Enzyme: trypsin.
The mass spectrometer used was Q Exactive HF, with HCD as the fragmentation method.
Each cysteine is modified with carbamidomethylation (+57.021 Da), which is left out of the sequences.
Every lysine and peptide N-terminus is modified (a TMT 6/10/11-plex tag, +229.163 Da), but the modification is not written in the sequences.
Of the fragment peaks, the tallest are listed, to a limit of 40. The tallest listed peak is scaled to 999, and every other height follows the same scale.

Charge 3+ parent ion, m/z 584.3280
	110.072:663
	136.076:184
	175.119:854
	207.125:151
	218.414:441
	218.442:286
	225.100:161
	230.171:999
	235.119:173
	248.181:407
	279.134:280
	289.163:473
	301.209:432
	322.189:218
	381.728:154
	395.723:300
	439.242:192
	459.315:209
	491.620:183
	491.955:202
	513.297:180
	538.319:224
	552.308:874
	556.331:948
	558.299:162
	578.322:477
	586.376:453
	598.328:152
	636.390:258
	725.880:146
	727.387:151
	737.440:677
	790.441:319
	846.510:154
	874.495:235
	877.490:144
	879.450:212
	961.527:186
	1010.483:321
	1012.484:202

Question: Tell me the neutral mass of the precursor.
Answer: Evaluating 3 × (m/z − 1.00728) gives 1749.962 Da.

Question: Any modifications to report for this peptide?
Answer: No modification to report.

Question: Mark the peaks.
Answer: 110.072: immonium H; 136.076: immonium Y; 207.125: internal PH-CO; 225.100: internal HS; 230.171: intact tag; 235.119: internal PH; 279.134: y2+; 301.209: b1+; 395.723: b6++; 439.242: b7++; 459.315: internal TK; 538.319: b4-H2O+; 556.331: b4+; 558.299: b9++; 578.322: parent-H2O+++; 598.328: y8++; 636.390: y3+; 725.880: y11++; 737.440: y4+; 790.441: b6+; 874.495: y5+; 877.490: b7+; 961.527: y6+

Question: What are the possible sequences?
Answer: APGTPHSHTKPY - 0.99

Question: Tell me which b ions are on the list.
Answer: b1, b4, b6, b7 and b9.

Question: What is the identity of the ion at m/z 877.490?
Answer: m/z 877.490 is due to b7+, that is, the first 7 residues (APGTPHS), charge 1+.

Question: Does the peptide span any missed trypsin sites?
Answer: None.

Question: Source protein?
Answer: Large ribosomal subunit protein eL18 (Rpl18, P12001), residues 155 to 166.